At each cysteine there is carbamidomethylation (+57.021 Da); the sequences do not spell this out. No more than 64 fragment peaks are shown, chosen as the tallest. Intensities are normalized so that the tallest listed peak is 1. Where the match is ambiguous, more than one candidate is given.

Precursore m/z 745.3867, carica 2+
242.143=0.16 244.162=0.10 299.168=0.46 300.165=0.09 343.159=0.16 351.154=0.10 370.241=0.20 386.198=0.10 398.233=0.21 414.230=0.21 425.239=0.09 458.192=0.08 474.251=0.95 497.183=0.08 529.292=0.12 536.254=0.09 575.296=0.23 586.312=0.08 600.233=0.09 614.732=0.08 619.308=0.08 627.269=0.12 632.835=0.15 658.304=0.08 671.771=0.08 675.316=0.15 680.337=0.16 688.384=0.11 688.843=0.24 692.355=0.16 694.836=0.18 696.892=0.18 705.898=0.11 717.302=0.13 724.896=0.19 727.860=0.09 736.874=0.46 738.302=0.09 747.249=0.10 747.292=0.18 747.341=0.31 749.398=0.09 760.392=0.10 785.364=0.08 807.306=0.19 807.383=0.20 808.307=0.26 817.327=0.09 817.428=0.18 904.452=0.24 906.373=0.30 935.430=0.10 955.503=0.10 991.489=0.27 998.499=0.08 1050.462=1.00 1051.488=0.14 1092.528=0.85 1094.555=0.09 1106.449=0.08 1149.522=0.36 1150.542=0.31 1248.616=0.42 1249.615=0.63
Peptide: LQGVTSSELTPETK
Conf.: high, 99%
Mods: none; Molecular formula: C63H108N16O25; Mass error: -5.6 ppm; Bonds covered: 10 of 13; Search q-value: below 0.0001
Peak assignments: 242.14 is b2; 299.17 is b3; 370.24 is a4; 386.20 is int. QGVT; 398.23 is b4; 474.25 is y4; 575.30 is y5; 586.31 is b6; 680.34 is y13-NH3²⁺; 688.38 is y6; 688.84 is y13²⁺; 736.87 is precursor-NH3²⁺; 785.36 is b8-NH3; 817.43 is y7; 904.45 is y8; 991.49 is y9; 998.50 is b10-H2O; 1092.53 is y10; 1248.62 is y12; 1249.62 is y12+i

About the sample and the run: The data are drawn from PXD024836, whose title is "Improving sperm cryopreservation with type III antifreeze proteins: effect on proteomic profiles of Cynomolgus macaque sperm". The sample: organism: Macaca fascicularis; material: sperm. The peptides come from proteins digested with trypsin. The measurements were made on timsTOF Pro.